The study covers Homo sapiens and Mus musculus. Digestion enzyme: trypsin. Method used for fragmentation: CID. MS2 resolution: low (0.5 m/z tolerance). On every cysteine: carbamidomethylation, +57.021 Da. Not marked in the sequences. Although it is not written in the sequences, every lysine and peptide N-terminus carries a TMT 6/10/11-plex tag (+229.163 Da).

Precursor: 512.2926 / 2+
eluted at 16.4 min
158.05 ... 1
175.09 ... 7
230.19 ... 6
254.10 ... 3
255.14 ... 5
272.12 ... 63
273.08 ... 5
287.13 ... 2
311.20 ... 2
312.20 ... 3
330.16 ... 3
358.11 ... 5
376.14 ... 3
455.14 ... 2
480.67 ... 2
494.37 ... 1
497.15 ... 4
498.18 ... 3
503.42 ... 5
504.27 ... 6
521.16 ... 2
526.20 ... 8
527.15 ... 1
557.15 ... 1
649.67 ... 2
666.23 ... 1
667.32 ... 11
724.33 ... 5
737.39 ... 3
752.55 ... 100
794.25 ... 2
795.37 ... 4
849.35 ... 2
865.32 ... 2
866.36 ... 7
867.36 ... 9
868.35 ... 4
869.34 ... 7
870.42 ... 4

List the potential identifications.
GPAAPEPR (prob. 0.95)

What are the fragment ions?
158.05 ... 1 [unassigned]
175.09 ... 7 [y1]
230.19 ... 6 [unassigned]
254.10 ... 3 [y2-H2O]
255.14 ... 5 [y2-NH3]
272.12 ... 63 [y2]
273.08 ... 5 [unassigned]
287.13 ... 2 [b1]
311.20 ... 2 [unassigned]
312.20 ... 3 [unassigned]
330.16 ... 3 [unassigned]
358.11 ... 5 [unassigned]
376.14 ... 3 [unassigned]
455.14 ... 2 [unassigned]
480.67 ... 2 [unassigned]
494.37 ... 1 [unassigned]
497.15 ... 4 [unassigned]
498.18 ... 3 [unassigned]
503.42 ... 5 [precursor-H2O^2+]
504.27 ... 6 [unassigned]
521.16 ... 2 [unassigned]
526.20 ... 8 [b4]
527.15 ... 1 [b4 13C]
557.15 ... 1 [unassigned]
649.67 ... 2 [unassigned]
666.23 ... 1 [unassigned]
667.32 ... 11 [unassigned]
724.33 ... 5 [a6]
737.39 ... 3 [y7]
752.55 ... 100 [b6]
794.25 ... 2 [unassigned]
795.37 ... 4 [unassigned]
849.35 ... 2 [unassigned]
865.32 ... 2 [unassigned]
866.36 ... 7 [unassigned]
867.36 ... 9 [unassigned]
868.35 ... 4 [unassigned]
869.34 ... 7 [unassigned]
870.42 ... 4 [unassigned]

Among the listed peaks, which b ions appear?
b1, b4 and b6.

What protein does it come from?
Complement C1q tumor necrosis factor-related protein 4 (C1qtnf4, Q8R066, Mus musculus), residues 167 to 174.

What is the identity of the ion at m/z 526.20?
mz=526.20; ion=b4; description=the first 4 residues (GPAA), charge 1+